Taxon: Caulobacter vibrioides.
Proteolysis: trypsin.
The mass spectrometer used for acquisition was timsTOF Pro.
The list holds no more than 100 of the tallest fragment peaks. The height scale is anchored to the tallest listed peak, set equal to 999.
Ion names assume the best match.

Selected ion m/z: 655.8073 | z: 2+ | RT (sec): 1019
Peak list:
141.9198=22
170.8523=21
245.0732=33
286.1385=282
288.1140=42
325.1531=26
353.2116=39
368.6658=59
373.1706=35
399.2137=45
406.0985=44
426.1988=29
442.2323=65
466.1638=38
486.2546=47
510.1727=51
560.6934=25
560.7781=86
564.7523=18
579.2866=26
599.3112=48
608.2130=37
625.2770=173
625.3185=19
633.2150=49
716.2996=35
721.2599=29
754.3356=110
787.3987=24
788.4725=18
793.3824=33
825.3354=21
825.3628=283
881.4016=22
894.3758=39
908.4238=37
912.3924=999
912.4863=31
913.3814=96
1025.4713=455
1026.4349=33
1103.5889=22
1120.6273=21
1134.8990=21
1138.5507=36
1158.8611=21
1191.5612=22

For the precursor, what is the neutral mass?
It is 1309.600 Da, since (m/z − 1.00728) × 2 gives that value.

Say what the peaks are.
ion	m/z
y5	625.2770
y6	754.3356
y7	825.3628
y8	912.3924
y9	1025.4713
y10	1138.5507
b3	286.1385
b5	486.2546
y6-H2O 2+	368.6658
y8-H2O	894.3758
y10-H2O 2+	560.7781

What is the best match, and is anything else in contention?
#1 DGLISAEYDEAK: 0.99